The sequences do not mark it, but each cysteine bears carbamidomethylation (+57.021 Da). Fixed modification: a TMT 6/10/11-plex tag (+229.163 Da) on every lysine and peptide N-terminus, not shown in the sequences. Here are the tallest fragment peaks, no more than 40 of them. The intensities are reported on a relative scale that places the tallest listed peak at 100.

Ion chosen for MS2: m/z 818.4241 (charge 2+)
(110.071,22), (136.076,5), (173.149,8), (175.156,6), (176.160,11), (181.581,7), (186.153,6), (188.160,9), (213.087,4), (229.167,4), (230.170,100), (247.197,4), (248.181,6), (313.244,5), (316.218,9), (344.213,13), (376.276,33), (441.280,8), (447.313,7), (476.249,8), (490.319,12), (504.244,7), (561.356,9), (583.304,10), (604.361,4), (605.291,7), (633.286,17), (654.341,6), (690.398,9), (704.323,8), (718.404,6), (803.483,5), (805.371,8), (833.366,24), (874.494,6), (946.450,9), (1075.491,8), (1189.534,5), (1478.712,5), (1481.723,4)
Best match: NCEAEIENAK
Est. probability: 99%
Competing matches: none
Backbone bonds with an ion: 9 of 9
Source protein: 26S proteasome regulatory subunit RPN9, putative (PF3D7_1030500, Q8IJA0)
Residues whose order the peaks leave open: none
Explained peaks: cleaved tag at 230.170 | a1 at 316.218 | b1 at 344.213 | y1 at 376.276 | y2 at 447.313 | a2 at 476.249 | b2 at 504.244 | y3 at 561.356 | a3 at 605.291 | b3 at 633.286 | y4 at 690.398 | b4 at 704.323 | y5 at 803.483 | a5 at 805.371 | b5 at 833.366 | b6 at 946.450 | b7 at 1075.491 | b8 at 1189.534

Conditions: Taxonomy: Plasmodium falciparum 3D7. The study examines the role of the calcium-dependent phosphatase PP7 in asexual blood-stage Plasmodium falciparum using a rapamycin-inducible DiCre gene disruption line. Schizonts from vehicle (DMSO) and rapamycin-treated PP7-HA:loxP parasites (five replicates each) were pooled into one TMT10plex set for phosphoproteomics, so each run mixes both conditions. Proteolytic enzyme: trypsin. The instrument was Orbitrap Eclipse, and the fragmentation method was HCD.